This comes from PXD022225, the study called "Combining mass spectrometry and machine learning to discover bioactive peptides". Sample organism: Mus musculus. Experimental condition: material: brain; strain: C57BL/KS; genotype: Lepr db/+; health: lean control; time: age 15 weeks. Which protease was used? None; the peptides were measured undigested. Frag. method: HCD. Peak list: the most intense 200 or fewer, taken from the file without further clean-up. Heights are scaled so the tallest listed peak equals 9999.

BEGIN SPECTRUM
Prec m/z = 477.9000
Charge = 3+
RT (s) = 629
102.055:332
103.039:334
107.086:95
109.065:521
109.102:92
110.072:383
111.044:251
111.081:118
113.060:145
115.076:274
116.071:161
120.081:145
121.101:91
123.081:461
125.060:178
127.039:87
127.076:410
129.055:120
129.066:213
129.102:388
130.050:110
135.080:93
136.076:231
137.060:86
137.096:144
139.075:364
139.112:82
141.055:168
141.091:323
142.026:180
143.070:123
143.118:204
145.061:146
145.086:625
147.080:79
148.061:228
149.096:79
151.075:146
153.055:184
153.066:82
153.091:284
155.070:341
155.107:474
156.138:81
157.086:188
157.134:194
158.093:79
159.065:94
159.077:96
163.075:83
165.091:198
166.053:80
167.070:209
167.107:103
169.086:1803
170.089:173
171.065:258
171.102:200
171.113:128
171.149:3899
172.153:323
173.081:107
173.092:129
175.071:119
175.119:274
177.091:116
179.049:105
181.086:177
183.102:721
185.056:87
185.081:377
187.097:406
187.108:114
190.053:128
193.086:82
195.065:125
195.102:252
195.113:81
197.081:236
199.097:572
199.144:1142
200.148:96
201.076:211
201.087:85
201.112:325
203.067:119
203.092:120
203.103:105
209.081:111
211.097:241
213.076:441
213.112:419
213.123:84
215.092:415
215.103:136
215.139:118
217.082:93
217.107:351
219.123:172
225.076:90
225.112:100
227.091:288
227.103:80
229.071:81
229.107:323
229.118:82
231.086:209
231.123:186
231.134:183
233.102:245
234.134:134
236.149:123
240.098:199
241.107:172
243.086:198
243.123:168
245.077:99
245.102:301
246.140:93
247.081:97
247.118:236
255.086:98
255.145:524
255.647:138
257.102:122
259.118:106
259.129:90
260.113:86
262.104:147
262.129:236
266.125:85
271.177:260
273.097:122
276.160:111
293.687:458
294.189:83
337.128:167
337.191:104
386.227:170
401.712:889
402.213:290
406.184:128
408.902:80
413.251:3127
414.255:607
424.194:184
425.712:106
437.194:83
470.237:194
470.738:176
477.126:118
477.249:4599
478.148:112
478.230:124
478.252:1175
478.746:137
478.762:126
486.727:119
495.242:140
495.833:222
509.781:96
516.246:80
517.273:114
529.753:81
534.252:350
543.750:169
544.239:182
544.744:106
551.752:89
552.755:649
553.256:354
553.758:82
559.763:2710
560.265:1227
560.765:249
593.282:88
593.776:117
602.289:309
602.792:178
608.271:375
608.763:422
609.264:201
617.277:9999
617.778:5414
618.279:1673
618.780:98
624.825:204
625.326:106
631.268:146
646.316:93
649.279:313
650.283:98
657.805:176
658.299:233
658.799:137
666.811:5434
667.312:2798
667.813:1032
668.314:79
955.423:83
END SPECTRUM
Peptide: VVDSNDRERVNE (confidence 99%)
Modifications: none
Precursor error: +2.2 ppm
Matched intensity: 49%
Cleavages seen: 9 of 11
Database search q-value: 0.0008
Observed mass: 1430.678 Da
Residues the ladder does not order: N5-D6, R9-V10
Peak annotations:
- imm E, 102.055
- y1-H2O+, 130.050
- y1+, 148.061
- a2+, 171.149
- a2+ isotope, 172.153
- DS-CO internal, 175.071
- DS-H2O internal, 185.056
- VD-CO internal, 187.108
- b2+, 199.144
- b2+ isotope, 200.148
- DS internal, 203.067
- VD internal, 215.103
- y2-NH3+, 245.077
- y2+, 262.104
- y6++, 401.712
- y6++ isotope, 402.213
- y8++, 516.246
- y4+, 517.273
- y9++, 559.763
- y9++ isotope, 560.265
- y9++ 2nd isotope, 560.765
- y10-H2O++, 608.271
- y10-NH3++, 608.763
- y10-NH3++ isotope, 609.264
- y10++, 617.277
- y10++ isotope, 617.778
- y10++ 2nd isotope, 618.279
- y10++ 3rd isotope, 618.780
- y5+, 646.316
- y11-H2O++, 657.805
- y11-NH3++, 658.299
- y11-NH3++ isotope, 658.799
- y11++, 666.811
- y11++ isotope, 667.312
- y11++ 2nd isotope, 667.813
- y11++ 3rd isotope, 668.314